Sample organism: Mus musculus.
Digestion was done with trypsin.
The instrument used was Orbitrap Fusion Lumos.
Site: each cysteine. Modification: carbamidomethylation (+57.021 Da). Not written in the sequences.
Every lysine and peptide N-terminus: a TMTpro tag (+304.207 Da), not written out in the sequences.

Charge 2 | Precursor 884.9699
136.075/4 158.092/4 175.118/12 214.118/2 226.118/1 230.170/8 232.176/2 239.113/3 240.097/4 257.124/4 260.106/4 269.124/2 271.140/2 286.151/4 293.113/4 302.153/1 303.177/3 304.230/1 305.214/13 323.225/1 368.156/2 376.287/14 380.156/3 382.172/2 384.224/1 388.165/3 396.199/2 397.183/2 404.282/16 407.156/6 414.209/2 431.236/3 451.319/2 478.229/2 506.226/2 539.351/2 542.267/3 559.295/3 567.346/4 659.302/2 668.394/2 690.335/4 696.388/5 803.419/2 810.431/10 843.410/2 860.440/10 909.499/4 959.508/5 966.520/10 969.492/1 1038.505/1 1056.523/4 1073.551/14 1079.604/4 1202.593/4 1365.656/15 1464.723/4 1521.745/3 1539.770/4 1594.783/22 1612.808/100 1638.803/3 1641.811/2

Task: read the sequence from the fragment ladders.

For the precursor at m/z 884.9699 in charge state 2+, the neutral mass is 1767.925 Da.

y series read C-terminus first; origin at water plus a proton (19.018):
y1 175.118: +156.100 = R
y2 303.177: +128.059 = Q
y3 431.236: +128.059 = Q
y4 559.295: +128.059 = Q
y5 690.335: +131.040 = M
y6 803.419: +113.084 = L/I
y7 860.440: +57.021 = G
y8 959.508: +99.068 = V
y9 1073.551: +114.043 = N
y10 1202.593: +129.042 = E
y11 1365.656: +163.063 = Y
Gap from the last y ion to MH+: 403.28 = V with the terminal +304.21

b ions in order from the N-terminus, measured from a proton (1.007):
b1 404.282: +403.275 = V with the terminal +304.21
b2 567.346: +163.064 = Y
b3 696.388: +129.042 = E
b4 810.431: +114.043 = N
b5 909.499: +99.068 = V
b6 966.520: +57.021 = G
b7 1079.604: +113.084 = L/I

Assigned peptide VYENVGLMQQQR, theoretical mass 1767.926 Da. These steps cannot tell L from I.

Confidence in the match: 0.99
What each peak is:
b(1)	404.282
y(11)	1365.656
y(9)	1073.551
a(1)	376.287
tag ion	305.214
y(1)	175.118
b(4)	810.431
b(6)	966.520
y(7)	860.440
int. YEN	407.156
b(3)	696.388
y(8)	959.508
y(10)	1202.593
y(9)-NH3	1056.523
b(5)	909.499
b(2)	567.346
y(2)-NH3	286.151
y(1)-NH3	158.092
int. YE	293.113
int. MQ	260.106
y(5)	690.335
b(7)	1079.604
int. QQ	257.124
imm Y	136.075
y(3)	431.236
y(4)	559.295
y(2)	303.177
y(4)-NH3	542.267
int. MQQ	388.165
y(6)	803.419
int. NVG	271.140
int. YENV	506.226
y(3)-NH3	414.209
int. NV	214.118
y(7)-NH3	843.410
a(2)	539.351
a(3)	668.394
int. NVGL	384.224
int. GLM	302.153